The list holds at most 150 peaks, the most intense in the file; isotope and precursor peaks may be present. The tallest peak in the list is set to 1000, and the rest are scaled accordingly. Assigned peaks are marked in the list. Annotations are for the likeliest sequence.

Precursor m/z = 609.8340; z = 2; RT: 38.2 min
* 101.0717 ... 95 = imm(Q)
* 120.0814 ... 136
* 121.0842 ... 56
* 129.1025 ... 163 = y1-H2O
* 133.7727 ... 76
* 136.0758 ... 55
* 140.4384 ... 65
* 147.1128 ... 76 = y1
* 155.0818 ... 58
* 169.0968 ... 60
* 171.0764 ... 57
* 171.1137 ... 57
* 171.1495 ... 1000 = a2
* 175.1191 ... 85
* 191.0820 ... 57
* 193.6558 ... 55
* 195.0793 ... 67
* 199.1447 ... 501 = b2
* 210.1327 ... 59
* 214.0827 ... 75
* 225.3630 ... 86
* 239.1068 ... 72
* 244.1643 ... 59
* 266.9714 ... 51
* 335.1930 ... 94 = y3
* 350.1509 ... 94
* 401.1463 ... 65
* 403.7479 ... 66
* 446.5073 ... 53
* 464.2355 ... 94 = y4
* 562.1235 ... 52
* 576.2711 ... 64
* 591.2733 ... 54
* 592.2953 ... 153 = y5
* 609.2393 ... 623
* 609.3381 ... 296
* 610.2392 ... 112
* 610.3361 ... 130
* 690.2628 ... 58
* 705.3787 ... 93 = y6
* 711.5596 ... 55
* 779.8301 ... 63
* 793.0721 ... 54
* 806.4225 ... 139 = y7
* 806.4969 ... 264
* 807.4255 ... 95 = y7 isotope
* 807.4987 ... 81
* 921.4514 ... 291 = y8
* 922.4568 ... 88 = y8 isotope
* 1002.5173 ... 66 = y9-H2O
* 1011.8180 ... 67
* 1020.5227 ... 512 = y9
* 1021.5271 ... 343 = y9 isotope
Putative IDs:
* VVVDTLQESTK - near certain
Chemical formula: C52H91N13O20
Precursor error: +2.6 ppm
Share of listed intensity explained: 52%
Bond coverage: 8 of 10
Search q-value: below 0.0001

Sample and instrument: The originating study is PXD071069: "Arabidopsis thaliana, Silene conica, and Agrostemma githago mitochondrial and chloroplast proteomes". Enzyme used for proteolysis: trypsin. The measurements used Q Exactive HF as the mass spectrometer and HCD for fragmentation.